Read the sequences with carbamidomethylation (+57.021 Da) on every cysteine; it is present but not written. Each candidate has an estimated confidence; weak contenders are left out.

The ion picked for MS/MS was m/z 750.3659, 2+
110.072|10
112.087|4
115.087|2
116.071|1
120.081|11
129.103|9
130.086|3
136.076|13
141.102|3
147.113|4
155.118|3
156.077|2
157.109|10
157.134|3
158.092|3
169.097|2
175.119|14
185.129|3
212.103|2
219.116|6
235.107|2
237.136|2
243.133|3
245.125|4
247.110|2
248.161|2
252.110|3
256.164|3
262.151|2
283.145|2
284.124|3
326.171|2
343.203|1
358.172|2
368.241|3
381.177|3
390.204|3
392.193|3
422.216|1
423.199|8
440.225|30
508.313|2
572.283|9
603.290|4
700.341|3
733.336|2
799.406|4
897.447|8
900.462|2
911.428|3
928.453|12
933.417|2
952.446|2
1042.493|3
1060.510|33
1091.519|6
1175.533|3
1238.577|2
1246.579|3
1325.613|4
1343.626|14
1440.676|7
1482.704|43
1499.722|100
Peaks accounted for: 112.087 is immonium R-NH3 | 120.081 is immonium F | 136.076 is immonium Y | 141.102 is internal PA-CO | 157.109 is y1-H2O | 158.092 is y1-NH3 | 169.097 is internal PA | 175.119 is y1 | 235.107 is internal FS | 237.136 is b2-NH3 | 245.125 is y2-NH3 | 262.151 is y2 | 284.124 is internal PAD | 326.171 is internal PVE | 392.193 is y3-NH3 | 422.216 is b4-H2O | 423.199 is b4-NH3 | 440.225 is b4 | 572.283 is y4 | 603.290 is b5 | 700.341 is b6 | 799.406 is b7 | 897.447 is y7 | 900.462 is a8 | 911.428 is b8-NH3 | 928.453 is b8 | 1042.493 is y8-H2O | 1060.510 is y8 | 1091.519 is b9 | 1175.533 is y9 | 1238.577 is b10 | 1246.579 is y10 | 1325.613 is b11 | 1343.626 is y11 | 1499.722 is prec
Top candidate: RPADYPVEYFSR (confidence 99%)
Modified residues: none
Explained intensity: 72%
Backbone bonds with an ion: 11 of 11
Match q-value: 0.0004
Observed mass: 1498.717 Da
Order not fixed by the main ion series: none

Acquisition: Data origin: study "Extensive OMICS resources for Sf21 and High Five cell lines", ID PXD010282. Organisms in this study: Spodoptera frugiperda and Trichoplusia ni. Experimental condition: strain: Sf21; material: cells; extract: tryptic peptides, high pH reversed-phase prefractionated; method: MaxQuant Andromeda peak list, HCD FTMS. Protein cleavage by trypsin. These are deconvoluted peaks, so an ion of higher charge, the precursor included, can appear at its 1+ m/z.